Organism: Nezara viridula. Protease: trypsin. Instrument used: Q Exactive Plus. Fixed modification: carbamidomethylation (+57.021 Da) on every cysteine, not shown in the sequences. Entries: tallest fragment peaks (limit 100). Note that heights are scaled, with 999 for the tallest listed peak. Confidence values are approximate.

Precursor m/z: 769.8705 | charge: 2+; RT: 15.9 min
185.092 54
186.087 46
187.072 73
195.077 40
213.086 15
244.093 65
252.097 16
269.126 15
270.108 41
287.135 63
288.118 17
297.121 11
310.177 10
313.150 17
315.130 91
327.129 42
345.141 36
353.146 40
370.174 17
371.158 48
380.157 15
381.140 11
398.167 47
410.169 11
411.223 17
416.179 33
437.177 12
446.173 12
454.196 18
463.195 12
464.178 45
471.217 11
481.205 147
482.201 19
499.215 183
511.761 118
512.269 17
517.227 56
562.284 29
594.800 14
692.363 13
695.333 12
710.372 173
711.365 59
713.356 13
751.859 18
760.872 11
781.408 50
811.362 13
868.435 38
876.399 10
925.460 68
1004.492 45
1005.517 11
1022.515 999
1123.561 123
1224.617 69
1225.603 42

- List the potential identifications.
  AGGETTPGSAPTTTYK (99%)

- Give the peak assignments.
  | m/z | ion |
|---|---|
| 310.177 | y2 |
| 411.223 | y3 |
| 512.269 | y4 |
| 710.372 | y6 |
| 781.408 | y7 |
| 868.435 | y8 |
| 925.460 | y9 |
| 1022.515 | y10 |
| 511.761 | y10++ |
| 1123.561 | y11 |
| 562.284 | y11++ |
| 1224.617 | y12 |
| 186.087 | b3 |
| 315.130 | b4 |
| 416.179 | b5 |
| 517.227 | b6 |
| 692.363 | y6-H2O |
| 1004.492 | y10-H2O |
| 297.121 | b4-H2O |
| 398.167 | b5-H2O |
| 499.215 | b6-H2O |
| 811.362 | b10-H2O |
| 287.135 | a4 |
| 760.872 | parent-H2O++ |
| 187.072 | int. GE |
| 244.093 | int. GGE |
| 270.108 | int. GET-H2O |
| 288.118 | int. GET |
| 313.150 | int. PGSA |
| 345.141 | int. GGET |

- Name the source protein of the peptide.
  Ribose-phosphate pyrophosphokinase 2 (NEZAVI_LOCUS722, A0A9P0E038), residues 131 to 146.

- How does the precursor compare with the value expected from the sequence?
  Error in ppm: +0.3 (calculated m/z 769.8703).

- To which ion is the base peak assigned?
  The peak at m/z 1022.515 comes from y10, that is, the last 10 residues (PGSAPTTTYK), charge 1+.

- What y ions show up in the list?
  y2, y3, y4, y6, y7, y8, y9, y10, y11 and y12.